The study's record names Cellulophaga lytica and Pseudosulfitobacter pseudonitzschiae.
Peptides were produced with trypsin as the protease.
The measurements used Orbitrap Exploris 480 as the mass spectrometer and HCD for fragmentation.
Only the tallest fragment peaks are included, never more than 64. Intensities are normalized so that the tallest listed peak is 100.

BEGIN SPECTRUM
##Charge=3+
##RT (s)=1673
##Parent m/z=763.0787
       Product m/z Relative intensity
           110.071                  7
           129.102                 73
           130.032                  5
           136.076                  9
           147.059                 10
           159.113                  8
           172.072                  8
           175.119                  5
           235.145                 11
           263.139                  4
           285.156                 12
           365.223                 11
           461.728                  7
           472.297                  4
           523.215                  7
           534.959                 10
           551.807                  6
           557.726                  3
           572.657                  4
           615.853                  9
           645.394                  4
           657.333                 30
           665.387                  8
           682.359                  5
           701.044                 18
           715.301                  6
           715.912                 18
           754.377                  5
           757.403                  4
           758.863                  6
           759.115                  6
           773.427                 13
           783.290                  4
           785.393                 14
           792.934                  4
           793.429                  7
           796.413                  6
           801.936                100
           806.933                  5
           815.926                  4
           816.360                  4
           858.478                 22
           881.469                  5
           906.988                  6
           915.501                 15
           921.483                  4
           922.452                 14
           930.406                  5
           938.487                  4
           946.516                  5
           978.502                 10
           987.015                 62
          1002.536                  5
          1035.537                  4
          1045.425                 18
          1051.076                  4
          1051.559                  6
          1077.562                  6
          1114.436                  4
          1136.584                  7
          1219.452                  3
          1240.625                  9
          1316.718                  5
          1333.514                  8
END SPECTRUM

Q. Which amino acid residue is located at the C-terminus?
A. Arginine, i.e. R.

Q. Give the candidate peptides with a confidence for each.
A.
1. SVKPNGILDNLTLHQPNEAAR	99%

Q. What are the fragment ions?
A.
mz,ion
110.071,imm. H
159.113,a(2)
175.119,y(1)
285.156,int. NGI
461.728,y(8)^2
657.333,y(6)
682.359,y(12)^2
701.044,y(19)^3
757.403,p-NH3^3
785.393,y(7)
796.413,y(14)^2
881.469,y(16)^2
922.452,y(8)
938.487,y(17)^2
978.502,y(18)-NH3^2
987.015,y(18)^2
1035.537,y(9)
1051.076,y(19)^2
1136.584,y(10)